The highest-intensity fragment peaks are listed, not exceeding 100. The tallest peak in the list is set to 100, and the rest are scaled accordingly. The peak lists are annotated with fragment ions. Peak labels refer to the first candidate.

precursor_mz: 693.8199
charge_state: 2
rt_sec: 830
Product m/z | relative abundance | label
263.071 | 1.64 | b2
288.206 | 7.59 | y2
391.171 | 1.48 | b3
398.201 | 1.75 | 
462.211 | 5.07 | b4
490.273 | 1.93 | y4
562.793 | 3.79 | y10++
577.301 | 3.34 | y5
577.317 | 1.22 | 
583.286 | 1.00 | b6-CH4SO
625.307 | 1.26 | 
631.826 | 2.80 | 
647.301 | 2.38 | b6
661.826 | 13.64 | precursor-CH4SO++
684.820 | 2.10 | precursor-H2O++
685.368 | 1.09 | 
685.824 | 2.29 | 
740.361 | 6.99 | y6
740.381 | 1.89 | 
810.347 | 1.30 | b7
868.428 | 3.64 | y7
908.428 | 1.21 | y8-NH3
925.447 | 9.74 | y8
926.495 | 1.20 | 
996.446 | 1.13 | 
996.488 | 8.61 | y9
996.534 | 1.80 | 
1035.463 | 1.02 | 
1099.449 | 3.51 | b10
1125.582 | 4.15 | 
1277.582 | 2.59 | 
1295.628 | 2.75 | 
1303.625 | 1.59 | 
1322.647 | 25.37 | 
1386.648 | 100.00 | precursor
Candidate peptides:
1) M(ox)DKAGQYSSDLR (0.99)
Error: +0.5 ppm
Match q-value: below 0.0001
From protein: Complement C3 (C3, Q2UVX4)
Residues whose order the peaks leave open: M1-D2, S9-D10, L11-R12

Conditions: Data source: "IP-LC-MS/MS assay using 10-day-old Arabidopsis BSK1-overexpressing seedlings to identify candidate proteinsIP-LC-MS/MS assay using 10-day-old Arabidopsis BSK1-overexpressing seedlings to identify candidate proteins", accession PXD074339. Sample from Arabidopsis thaliana. Sample conditions: material: seedlings; time: 10 days; extract: anti-GFP immunoprecipitation. The digesting enzyme was trypsin. The fragmentation method was CID, and the measurements were made on timsTOF Pro.